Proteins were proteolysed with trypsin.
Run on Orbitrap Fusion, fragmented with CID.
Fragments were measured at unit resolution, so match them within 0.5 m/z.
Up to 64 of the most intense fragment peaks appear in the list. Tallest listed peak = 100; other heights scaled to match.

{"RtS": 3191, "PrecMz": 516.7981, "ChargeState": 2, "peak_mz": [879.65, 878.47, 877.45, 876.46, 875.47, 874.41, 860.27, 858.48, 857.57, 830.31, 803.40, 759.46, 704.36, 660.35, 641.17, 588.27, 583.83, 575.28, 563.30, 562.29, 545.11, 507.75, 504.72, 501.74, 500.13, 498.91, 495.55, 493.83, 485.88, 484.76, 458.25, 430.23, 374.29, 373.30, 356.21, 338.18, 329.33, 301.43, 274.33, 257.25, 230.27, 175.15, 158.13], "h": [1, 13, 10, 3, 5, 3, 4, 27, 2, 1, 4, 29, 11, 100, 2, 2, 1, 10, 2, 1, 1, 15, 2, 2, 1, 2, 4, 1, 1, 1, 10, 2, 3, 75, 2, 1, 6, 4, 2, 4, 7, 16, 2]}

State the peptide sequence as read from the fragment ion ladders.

The 2+ precursor ion, m/z 516.7981, has neutral mass 1031.582 Da.

We read the y series from the C-terminus, starting from water plus a proton (19.018):
y1 175.15: +156.13 = R
y3 373.30: +198.15 = a gap that fits P + T, or V + V (order open)
y5 575.28: +201.98 = a gap that fits A + M, or D + S, or T + T (order open)
y6 704.36: +129.08 = E
Spacing between the final y ion and MH+: 328.23 = V with the terminal +229.16

Here is the b series, read from the N-terminus and starting from a proton (1.007):
b1 329.33: +328.32 = V with the terminal +229.16
b2 458.25: +128.92 = E
b4 660.35: +202.10 = a gap that fits A + M, or D + S, or T + T (order open)
b5 759.46: +99.11 = V
b6 858.48: +99.02 = V
Step from the last b ion to MH+ less water: 156.10 = R

Partial sequence: (+229.16)-VE[202.10]VVR.

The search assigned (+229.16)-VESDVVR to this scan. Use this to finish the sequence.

SD accounts for the 202.10 gap (calc. 202.059).
Calculated mass 1031.581 Da; observed 1031.582 Da.

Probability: 0.99
Fragment assignments: 158.13 y1-NH3, 175.15 y1, 257.25 y2-NH3, 329.33 b1, 373.30 y3, 374.29 y3 isotope, 458.25 b2, 507.75 precursor-H2O++, 575.28 y5, 660.35 b4, 704.36 y6, 759.46 b5, 858.48 b6